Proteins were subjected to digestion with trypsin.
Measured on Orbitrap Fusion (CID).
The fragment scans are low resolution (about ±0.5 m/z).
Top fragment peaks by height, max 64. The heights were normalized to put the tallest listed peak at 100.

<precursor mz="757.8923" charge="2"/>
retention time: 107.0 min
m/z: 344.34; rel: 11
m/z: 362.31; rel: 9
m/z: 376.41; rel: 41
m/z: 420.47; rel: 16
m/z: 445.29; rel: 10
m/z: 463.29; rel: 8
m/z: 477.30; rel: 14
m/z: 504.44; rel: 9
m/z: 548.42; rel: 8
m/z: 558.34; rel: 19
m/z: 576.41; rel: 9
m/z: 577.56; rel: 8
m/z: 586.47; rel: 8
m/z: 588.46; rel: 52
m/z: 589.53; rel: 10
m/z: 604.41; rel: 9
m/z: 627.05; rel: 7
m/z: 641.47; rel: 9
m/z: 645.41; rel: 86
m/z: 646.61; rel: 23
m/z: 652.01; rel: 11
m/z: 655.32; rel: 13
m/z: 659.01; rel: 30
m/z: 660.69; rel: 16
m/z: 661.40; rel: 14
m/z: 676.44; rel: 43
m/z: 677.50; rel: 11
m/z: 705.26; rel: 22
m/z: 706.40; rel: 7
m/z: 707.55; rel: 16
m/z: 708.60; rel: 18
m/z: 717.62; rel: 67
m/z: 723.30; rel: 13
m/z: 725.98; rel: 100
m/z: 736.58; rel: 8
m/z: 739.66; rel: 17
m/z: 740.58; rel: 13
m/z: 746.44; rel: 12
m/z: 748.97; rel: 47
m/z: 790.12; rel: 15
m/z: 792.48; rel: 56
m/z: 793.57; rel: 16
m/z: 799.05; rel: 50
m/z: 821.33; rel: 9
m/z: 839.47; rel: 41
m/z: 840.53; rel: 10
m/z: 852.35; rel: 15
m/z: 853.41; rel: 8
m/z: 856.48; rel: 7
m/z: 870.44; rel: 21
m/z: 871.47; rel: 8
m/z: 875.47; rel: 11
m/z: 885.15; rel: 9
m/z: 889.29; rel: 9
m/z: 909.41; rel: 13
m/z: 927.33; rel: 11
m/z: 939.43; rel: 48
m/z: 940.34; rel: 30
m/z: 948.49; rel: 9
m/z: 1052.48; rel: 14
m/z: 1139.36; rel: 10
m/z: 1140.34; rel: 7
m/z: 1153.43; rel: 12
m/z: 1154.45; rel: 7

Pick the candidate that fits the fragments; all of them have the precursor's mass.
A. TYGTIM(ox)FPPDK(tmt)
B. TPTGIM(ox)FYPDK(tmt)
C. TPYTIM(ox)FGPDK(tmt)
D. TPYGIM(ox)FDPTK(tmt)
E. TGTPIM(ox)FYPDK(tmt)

TPYTIM(ox)FGPDK(tmt), labeled C. Count the b and y ions that match: 5 for A, 6 for B, 17 for C, 9 for D and 5 for E.

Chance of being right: 99%
Fragment matches: 362.31 b3 | 376.41 y1 | 445.29 b4-H2O | 463.29 b4 | 548.42 a5 | 558.34 b5-H2O | 576.41 b5 | 588.46 y3 | 589.53 y3 M+1 | 645.41 y4 | 659.01 y9++ | 705.26 b6-H2O | 706.40 b6-H2O M+1 | 707.55 y10++ | 723.30 b6 | 748.97 precursor-H2O++ | 792.48 y5 | 793.57 y5 M+1 | 852.35 b7-H2O | 870.44 b7 | 871.47 b7 M+1 | 909.41 b8-H2O | 927.33 b8 | 939.43 y6 | 940.34 y6 M+1 | 1052.48 y7